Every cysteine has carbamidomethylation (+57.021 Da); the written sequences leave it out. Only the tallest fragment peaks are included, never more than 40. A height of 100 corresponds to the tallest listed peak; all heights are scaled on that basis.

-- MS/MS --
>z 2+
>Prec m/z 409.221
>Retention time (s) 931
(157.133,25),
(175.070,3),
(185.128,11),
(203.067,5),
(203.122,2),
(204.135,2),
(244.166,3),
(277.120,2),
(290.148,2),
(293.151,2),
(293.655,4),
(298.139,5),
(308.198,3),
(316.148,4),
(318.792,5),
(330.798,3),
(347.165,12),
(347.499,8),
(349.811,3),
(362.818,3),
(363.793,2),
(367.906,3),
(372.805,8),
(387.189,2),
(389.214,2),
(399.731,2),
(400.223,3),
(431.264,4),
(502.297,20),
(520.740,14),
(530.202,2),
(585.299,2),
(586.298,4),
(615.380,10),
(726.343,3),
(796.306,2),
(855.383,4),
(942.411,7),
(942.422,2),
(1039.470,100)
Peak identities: 175.070 is a2 | 203.067 is b2 | 204.135 is y2 | 298.139 is b3-H2O | 308.198 is y6++ | 316.148 is b3 | 387.189 is b4 | 400.223 is prec-H2O++ | 431.264 is y4 | 502.297 is y5 | 615.380 is y6
Top candidate: DSLAVQGK
Match probability: 0.90
Lower-ranked matches: none found
Elemental formula: C34H60N10O13; Calculated monoisotopic mass: 816.4341 Da; Matched intensity: 20%; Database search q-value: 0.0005; Protein's organism: Actinidia chinensis; Stretches of unproven order: D1-S2, V5-Q6, G7-K8

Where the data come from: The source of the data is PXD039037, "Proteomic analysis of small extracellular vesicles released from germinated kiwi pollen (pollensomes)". Source organism: Actinidia chinensis. The sample: material: extracellular vesicles from pollen; treatment: germinated pollen; medium: germination medium (10% sucrose, boric acid, calcium nitrate). Enzyme used for proteolysis: trypsin. What were the spectra measured on? TripleTOF 6600.